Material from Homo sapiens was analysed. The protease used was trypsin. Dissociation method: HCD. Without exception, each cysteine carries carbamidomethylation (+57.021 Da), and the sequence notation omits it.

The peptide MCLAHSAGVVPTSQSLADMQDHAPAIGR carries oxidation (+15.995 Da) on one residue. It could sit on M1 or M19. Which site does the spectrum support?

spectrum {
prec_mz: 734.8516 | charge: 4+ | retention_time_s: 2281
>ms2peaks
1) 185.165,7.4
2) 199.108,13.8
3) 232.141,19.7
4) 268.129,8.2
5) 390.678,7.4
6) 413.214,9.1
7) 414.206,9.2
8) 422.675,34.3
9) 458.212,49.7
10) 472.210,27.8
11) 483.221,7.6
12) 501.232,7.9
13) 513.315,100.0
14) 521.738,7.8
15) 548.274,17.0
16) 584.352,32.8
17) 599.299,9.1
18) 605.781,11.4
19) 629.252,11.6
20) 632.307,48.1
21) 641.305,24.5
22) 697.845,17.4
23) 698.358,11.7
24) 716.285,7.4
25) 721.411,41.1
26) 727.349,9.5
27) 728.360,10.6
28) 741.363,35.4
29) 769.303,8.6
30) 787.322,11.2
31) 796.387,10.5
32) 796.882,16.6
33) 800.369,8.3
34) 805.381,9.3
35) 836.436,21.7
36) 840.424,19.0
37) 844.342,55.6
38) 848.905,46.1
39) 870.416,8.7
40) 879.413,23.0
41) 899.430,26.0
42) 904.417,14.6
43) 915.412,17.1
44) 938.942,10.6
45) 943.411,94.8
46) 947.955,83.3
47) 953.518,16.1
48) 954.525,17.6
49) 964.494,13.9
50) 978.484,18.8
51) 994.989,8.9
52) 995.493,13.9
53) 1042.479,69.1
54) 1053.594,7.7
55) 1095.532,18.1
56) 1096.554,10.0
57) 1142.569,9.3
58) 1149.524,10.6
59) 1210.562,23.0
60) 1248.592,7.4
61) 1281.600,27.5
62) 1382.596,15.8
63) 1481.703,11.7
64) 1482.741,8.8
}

M1 fits b(8) at 844.342, b(9) at 943.411 and y(18)(2+) at 947.955; the alternative, M19, fails to. The modification is located at M1, i.e. M(+15.99)CLAHSAGVVPTSQSLADMQDHAPAIGR.

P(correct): 0.99
Interpreted peaks: int(PT) at 199.108, y(2) at 232.141, b(8)(2+) at 422.675, b(9)(2+) at 472.210, int(PTSQS) at 501.232, y(5) at 513.315, b(10)(2+) at 521.738, y(10)(2+) at 548.274, y(6) at 584.352, y(11)(2+) at 605.781, b(5) at 629.252, y(18)(3+) at 632.307, y(12)(2+) at 641.305, y(13)(2+) at 697.845, y(20)(3+) at 698.358, b(6) at 716.285, y(7) at 721.411, y(14)(2+) at 741.363, b(7) at 787.322, y(15)-18(2+) at 796.387, y(15)-17(2+) at 796.882, y(8) at 836.436, b(8) at 844.342, y(16)(2+) at 848.905, b(9)-64 at 879.413, y(17)(2+) at 899.430, a(9) at 915.412, b(9) at 943.411, y(18)(2+) at 947.955, y(9) at 964.494, b(10)-64 at 978.484, b(10) at 1042.479, y(10) at 1095.532, y(11) at 1210.562, y(12) at 1281.600, y(14) at 1481.703